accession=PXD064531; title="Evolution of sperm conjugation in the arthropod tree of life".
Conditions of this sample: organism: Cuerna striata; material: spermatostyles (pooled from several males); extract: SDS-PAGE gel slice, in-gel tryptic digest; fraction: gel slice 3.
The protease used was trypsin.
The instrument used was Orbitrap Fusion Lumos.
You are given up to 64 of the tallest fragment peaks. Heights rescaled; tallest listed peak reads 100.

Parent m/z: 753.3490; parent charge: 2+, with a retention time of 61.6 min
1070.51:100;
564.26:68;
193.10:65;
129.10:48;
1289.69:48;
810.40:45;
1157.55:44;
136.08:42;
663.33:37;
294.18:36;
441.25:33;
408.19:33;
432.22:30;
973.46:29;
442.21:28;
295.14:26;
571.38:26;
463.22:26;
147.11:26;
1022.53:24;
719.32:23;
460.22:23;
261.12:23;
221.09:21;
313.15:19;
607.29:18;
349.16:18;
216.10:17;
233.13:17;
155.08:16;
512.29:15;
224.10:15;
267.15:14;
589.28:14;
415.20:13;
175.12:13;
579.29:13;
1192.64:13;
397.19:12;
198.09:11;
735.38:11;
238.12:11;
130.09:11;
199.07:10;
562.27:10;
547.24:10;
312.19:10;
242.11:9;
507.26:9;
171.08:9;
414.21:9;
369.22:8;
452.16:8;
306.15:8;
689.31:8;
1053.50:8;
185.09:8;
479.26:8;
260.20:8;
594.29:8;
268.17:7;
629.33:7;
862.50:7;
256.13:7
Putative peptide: GYQSPYFVTNSDK (prob. 99%)
Modified residues: none | Calculated monoisotopic mass: 1504.6834 Da | Precursor mass error: +0.0 ppm | Intensity explained: 52% | Bond coverage: 8 of 12 | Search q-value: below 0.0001 | Protein match: Heat shock protein 60 (g.46193, A0A1B6FN75) | Residues: 198-210
Labelled peaks: y1-H2O = 129.10, y1-NH3 = 130.09, immonium Y = 136.08, y1 = 147.11, internal-SP = 185.09, a2 = 193.10, internal-QS-H2O = 198.09, internal-QS = 216.10, b2 = 221.09, internal-PY-CO = 233.13, internal-PY = 261.12, internal-QSP-H2O = 295.14, internal-QSP = 313.15, y7-NH3^2 = 397.19, internal-PYF = 408.19, y4 = 463.22, y5-NH3 = 547.24, y5 = 564.26, y6 = 663.33, y7 = 810.40, y8 = 973.46, y9-NH3 = 1053.50, y9 = 1070.51